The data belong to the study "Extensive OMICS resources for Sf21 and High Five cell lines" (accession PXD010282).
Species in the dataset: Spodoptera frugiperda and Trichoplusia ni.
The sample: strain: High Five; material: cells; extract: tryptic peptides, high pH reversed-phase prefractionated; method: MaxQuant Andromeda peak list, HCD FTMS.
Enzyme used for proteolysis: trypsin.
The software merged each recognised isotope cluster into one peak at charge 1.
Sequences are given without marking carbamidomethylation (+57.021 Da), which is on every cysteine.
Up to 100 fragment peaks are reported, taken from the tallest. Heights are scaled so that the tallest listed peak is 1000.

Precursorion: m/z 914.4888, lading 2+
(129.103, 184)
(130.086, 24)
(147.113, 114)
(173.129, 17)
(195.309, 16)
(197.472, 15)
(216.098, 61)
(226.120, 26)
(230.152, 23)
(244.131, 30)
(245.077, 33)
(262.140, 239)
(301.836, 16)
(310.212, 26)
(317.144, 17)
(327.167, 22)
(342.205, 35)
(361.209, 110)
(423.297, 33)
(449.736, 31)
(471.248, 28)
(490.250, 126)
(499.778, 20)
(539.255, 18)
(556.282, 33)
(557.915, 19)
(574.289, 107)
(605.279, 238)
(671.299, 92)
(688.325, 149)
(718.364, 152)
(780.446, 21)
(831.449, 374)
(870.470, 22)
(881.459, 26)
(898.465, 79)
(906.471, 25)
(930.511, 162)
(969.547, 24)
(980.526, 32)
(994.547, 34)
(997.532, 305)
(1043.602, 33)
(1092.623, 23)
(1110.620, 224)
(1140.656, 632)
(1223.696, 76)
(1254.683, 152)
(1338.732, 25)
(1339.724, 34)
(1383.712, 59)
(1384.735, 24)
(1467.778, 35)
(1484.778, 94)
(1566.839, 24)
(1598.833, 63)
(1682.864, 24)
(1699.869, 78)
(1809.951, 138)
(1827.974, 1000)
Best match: KTNTENPLVLIDEVDK [0.99]
Chemical formula: C79H134N20O29
Mass error: +0.3 ppm
Matched intensity: 90%
Bonds covered: 14 of 15
Stretches of unproven order: T4-E5
Fragment ions: 129.10: y1-H2O | 130.09: y1-NH3 | 147.11: y1 | 216.10: int(TN) | 230.15: b2 | 244.13: y2-H2O | 245.08: int(DE) | 262.14: y2 | 310.21: int(PLV) | 317.14: int(TNT) | 327.17: b3-NH3 | 342.21: int(LID) | 361.21: y3 | 423.30: int(PLVL) | 449.74: b8(2+) | 471.25: int(LIDE) | 490.25: y4 | 556.28: b5-H2O | 574.29: b5 | 605.28: y5 | 671.30: b6-NH3 | 688.33: b6 | 718.36: y6 | 831.45: y7 | 870.47: a8 | 898.47: b8 | 930.51: y8 | 997.53: b9 | 1043.60: y9 | 1092.62: b10-H2O | 1110.62: b10 | 1140.66: y10 | 1223.70: b11 | 1254.68: y11 | 1338.73: b12 | 1467.78: b13 | 1484.78: y13 | 1566.84: b14 | 1598.83: y14 | 1682.86: y15-NH3 | 1699.87: y15 | 1827.97: parent